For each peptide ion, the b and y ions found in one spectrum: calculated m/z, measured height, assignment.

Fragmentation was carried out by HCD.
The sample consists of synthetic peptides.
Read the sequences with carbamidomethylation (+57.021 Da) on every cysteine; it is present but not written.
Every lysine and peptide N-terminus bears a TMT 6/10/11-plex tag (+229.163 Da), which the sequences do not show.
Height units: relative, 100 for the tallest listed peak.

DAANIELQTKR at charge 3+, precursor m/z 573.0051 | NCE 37
175.119 = 28% (y1)
266.692 = 2% (y2++)
317.216 = 3% (y3++)
345.197 = 20% (b1)
381.245 = 3% (y4++)
416.234 = 14% (b2)
437.787 = 55% (y5++)
487.271 = 25% (b3)
502.309 = 4% (y6++)
532.377 = 2% (y2)
558.851 = 6% (y7++)
601.314 = 100% (b4)
615.872 = 9% (y8++)
633.424 = 5% (y3)
651.391 = 14% (y9++)
686.909 = 57% (y10++)
714.398 = 36% (b5)
761.483 = 9% (y4)
771.948 = 35% (b10++)
843.441 = 63% (b6)
874.567 = 11% (y5)
956.525 = 12% (b7)
1003.610 = 13% (y6)
1084.584 = 5% (b8)
1116.694 = 5% (y7)
1185.631 = 2% (b9)
1230.737 = 5% (y8)
1301.774 = 2% (y9)

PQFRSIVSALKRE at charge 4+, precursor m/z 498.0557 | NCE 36
379.729 = 25% (b4++)
455.282 = 50% (b2)
466.790 = 25% (y6++)
479.787 = 25% (b6++)
516.324 = 75% (y7++)
616.382 = 100% (y9++)

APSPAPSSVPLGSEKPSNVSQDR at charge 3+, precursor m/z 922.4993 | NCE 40
175.119 = 51% (y1)
290.146 = 4% (y2)
301.207 = 100% (b1)
398.260 = 10% (b2)
418.204 = 3% (y3)
485.292 = 48% (b3)
505.237 = 12% (y4)
582.345 = 2% (b4)
604.305 = 8% (y5)
630.349 = 13% (y9++)
653.382 = 89% (b5)
694.870 = 2% (y10++)
718.348 = 5% (y6)
738.386 = 5% (y11++)
750.435 = 1% (b6)
766.897 = 9% (y12++)
805.380 = 5% (y7)
823.439 = 4% (y13++)
837.467 = 7% (b7)
871.965 = 41% (y14++)
902.433 = 45% (y8)
921.500 = 3% (y15++)
924.499 = 21% (b8)
965.016 = 2% (y16++)
1008.532 = 2% (y17++)
1023.567 = 10% (b9)
1024.575 = 5% (b17++)
1057.058 = 7% (y18++)
1092.577 = 1% (y19++)
1141.103 = 2% (y20++)
1233.145 = 2% (y22++)
1238.676 = 3% (b21++)
1259.691 = 8% (y9)
1290.725 = 1% (b12)
1388.733 = 3% (y10)
1475.765 = 3% (y11)
1532.787 = 8% (y12)
1645.871 = 3% (y13)
1742.923 = 16% (y14)

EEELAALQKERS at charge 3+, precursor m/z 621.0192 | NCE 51
262.151 = 14% (y2)
359.213 = 32% (b1)
391.194 = 4% (y3)
488.255 = 48% (b2)
617.298 = 100% (b3)
730.382 = 45% (b4)
748.451 = 2% (y4)
801.419 = 33% (b5)
872.456 = 16% (b6)
876.510 = 2% (y5)
985.540 = 2% (b7)
989.594 = 2% (y6)
1060.631 = 3% (y7)
1131.668 = 5% (y8)
1244.752 = 1% (y9)

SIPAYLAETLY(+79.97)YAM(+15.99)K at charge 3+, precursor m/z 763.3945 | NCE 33
376.276 = 86% (y1)
430.286 = 28% (b2)
523.311 = 30% (y2)
557.266 = 12% (y6++)
594.348 = 43% (y3)
598.376 = 28% (b4)
757.412 = 73% (y4)
761.440 = 100% (b5)
874.524 = 51% (b6)
945.561 = 34% (b7)
1000.441 = 40% (y5)
1074.603 = 36% (b8)
1113.525 = 10% (y6)
1175.651 = 11% (b9)

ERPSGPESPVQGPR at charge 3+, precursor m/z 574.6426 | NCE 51
165.100 = 3% (y3++)
175.119 = 54% (y1)
258.161 = 12% (b2++)
272.172 = 25% (y2)
278.664 = 1% (y5++)
306.687 = 9% (b3++)
327.190 = 3% (y6++)
329.193 = 43% (y3)
350.203 = 5% (b4++)
359.213 = 55% (b1)
378.714 = 33% (b5++)
427.240 = 24% (b6++)
457.252 = 41% (y4)
483.754 = 3% (y9++)
491.761 = 100% (b7++)
512.265 = 11% (y10++)
515.314 = 14% (b2)
535.277 = 59% (b8++)
556.320 = 36% (y5)
583.804 = 16% (b9++)
612.367 = 3% (b3)
633.338 = 4% (b10++)
653.373 = 68% (y6)
682.357 = 42% (y13++)
697.367 = 3% (b11++)
699.399 = 4% (b4)
740.405 = 74% (y7)
756.420 = 11% (b5)
774.404 = 1% (b13++)
853.473 = 4% (b6)
869.448 = 20% (y8)
966.500 = 14% (y9)
982.516 = 17% (b7)
1023.522 = 13% (y10)
1069.548 = 8% (b8)
1110.554 = 12% (y11)
1207.607 = 12% (y12)

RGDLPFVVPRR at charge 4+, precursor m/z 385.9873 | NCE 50
175.119 = 26% (y1)
193.639 = 4% (b1++)
214.640 = 2% (y3++)
222.150 = 2% (b2++)
279.664 = 100% (b3++)
331.220 = 1% (y2)
336.206 = 7% (b4++)
384.732 = 7% (b5++)
386.271 = 2% (b1)
428.273 = 3% (y3)
558.320 = 9% (b3)
671.404 = 2% (b4)

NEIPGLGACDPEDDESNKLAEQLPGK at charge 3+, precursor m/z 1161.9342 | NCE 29
344.213 = 8% (b1)
376.276 = 9% (y1)
433.297 = 2% (y2)
473.256 = 66% (b2)
530.350 = 86% (y3)
586.340 = 100% (b3)
643.434 = 15% (y4)
683.393 = 3% (b4)
721.461 = 5% (y9++)
740.414 = 6% (b5)
771.493 = 10% (y5)
778.482 = 4% (y10++)
821.998 = 11% (y11++)
853.498 = 16% (b6)
886.520 = 23% (y12++)
900.535 = 11% (y6)
910.520 = 5% (b7)
944.033 = 21% (y13++)
971.572 = 13% (y7)
981.557 = 5% (b8)
1001.547 = 7% (y14++)
1084.656 = 7% (y8)
1114.594 = 96% (y16++)
1141.587 = 3% (b9)
1172.108 = 4% (y17++)
1200.573 = 7% (b18++)
1252.123 = 4% (y18++)
1256.614 = 58% (b10)
1257.115 = 6% (b19++)
1287.641 = 3% (y19++)
1292.634 = 7% (b20++)
1316.152 = 10% (y20++)
1357.155 = 6% (b21++)
1372.694 = 3% (y21++)
1401.205 = 3% (y22++)
1449.731 = 52% (y23++)
1477.726 = 10% (b23++)
1482.710 = 2% (b12)
1506.273 = 4% (y24++)
1597.737 = 5% (b13)
1712.764 = 6% (b14)

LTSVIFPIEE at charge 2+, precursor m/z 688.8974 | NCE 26
148.060 = 2% (y1)
277.103 = 14% (y2)
343.254 = 1% (b1)
390.187 = 1% (y3)
487.240 = 60% (y4)
531.334 = 2% (b3)
630.402 = 14% (b4)
634.308 = 15% (y5)
743.486 = 53% (b5)
890.555 = 100% (b6)
987.608 = 1% (b7)
1100.692 = 19% (b8)
1229.734 = 2% (b9)